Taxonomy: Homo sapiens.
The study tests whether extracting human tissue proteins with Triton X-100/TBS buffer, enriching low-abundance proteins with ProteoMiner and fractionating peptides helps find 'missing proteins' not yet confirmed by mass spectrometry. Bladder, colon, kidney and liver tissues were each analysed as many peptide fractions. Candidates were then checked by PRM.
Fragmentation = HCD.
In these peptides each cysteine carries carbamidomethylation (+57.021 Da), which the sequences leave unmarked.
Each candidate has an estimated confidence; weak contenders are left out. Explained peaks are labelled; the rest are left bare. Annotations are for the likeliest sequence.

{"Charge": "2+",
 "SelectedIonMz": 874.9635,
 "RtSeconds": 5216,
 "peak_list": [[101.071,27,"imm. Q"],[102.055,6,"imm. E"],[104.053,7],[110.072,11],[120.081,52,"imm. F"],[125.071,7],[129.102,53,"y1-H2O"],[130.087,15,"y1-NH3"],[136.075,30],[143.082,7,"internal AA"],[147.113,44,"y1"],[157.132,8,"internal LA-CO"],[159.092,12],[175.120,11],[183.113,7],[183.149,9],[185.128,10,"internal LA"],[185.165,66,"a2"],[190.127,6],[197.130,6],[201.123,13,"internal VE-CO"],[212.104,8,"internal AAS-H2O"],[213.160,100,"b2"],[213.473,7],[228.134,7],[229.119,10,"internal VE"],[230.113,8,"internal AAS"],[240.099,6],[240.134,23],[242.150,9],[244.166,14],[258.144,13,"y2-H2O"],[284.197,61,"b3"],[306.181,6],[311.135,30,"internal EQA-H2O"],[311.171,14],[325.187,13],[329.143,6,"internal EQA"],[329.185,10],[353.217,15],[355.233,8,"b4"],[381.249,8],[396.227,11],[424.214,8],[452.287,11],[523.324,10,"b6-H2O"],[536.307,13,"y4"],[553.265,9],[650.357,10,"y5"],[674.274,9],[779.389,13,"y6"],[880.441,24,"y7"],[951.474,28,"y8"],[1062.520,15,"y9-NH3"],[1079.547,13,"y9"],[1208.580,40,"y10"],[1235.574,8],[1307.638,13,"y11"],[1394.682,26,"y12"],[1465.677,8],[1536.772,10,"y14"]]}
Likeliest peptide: VLAASVEQATQ(deam)NFLEK
Chance of being right: 65%
Could also be: VLAASVEQATQN(deam)FLEK - 25%
The fragments leave the site open.
Source protein: Catenin alpha-2 (CTNNA2, P26232)
Residues: 59-74
Species: Homo sapiens
Measured neutral mass: 1747.912 Da